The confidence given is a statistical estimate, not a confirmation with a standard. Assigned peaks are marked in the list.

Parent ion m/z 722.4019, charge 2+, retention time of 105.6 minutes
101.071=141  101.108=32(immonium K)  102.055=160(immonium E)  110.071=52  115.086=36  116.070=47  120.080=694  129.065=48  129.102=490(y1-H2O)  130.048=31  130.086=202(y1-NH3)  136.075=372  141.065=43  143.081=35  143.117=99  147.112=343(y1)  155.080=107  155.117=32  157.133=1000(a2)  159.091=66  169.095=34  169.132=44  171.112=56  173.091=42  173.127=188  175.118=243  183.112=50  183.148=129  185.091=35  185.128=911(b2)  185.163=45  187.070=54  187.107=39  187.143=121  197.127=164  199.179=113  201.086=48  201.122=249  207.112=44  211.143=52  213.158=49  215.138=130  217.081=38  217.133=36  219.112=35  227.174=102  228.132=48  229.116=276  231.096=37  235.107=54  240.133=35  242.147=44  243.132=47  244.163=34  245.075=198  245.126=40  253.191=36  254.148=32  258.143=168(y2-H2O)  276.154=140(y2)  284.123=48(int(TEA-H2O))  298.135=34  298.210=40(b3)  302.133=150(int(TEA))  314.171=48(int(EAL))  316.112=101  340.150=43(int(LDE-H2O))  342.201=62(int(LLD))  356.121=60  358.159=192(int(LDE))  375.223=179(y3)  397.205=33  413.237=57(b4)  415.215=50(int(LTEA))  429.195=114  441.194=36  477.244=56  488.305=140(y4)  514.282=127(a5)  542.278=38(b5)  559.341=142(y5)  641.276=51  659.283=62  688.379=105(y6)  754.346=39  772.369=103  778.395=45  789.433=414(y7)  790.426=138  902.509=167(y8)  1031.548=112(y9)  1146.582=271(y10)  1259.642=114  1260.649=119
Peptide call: ALLDELTEALVEK, probability 99%
PTMs: none; Formula: C64H110N14O23; Calculated mass: 1442.7868 Da; Error: +1.7 ppm; Intensity explained: 50%; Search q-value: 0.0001; Protein: AAA+ ATPase domain-containing protein (PANT1444_LOCUS16440, A0A7S0HTR0); Protein positions: 315-327; Observed mass: 1442.789 Da; Residues whose order the peaks leave open: A1-L2

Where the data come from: Sample organism: Phaeocystis antarctica. Enzyme: trypsin. The measurements were made on Q Exactive.